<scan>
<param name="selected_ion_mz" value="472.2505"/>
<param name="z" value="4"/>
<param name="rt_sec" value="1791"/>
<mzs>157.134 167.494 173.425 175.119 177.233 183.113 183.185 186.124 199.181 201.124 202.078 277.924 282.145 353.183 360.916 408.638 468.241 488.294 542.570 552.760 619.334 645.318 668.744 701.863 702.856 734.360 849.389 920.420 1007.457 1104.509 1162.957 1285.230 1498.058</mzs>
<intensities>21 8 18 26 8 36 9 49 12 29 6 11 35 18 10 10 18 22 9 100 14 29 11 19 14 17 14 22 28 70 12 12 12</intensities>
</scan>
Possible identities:
- EVAAILGKPSADDMANKR 99%
Modifications: none
Precursor mass error: +0.1 ppm
Backbone bonds with an ion: 10 of 17
Observed mass: 1884.973 Da
Order taken from the database: E1-I5, G7-K8, A15-K17
Peak identities: y1 = 175.12 | internal-GK = 186.12 | a2 = 201.12 | b3-H2O = 282.15 | b4-H2O = 353.18 | y13+++ = 468.24 | y4 = 488.29 | y10++ = 552.76 | y5 = 619.33 | y12++ = 645.32 | y13++ = 701.86 | y6 = 734.36 | y7 = 849.39 | y8 = 920.42 | y9 = 1007.46 | y10 = 1104.51

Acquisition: Proteins were subjected to digestion with trypsin. Instrument and fragmentation method: Orbitrap Fusion, HCD.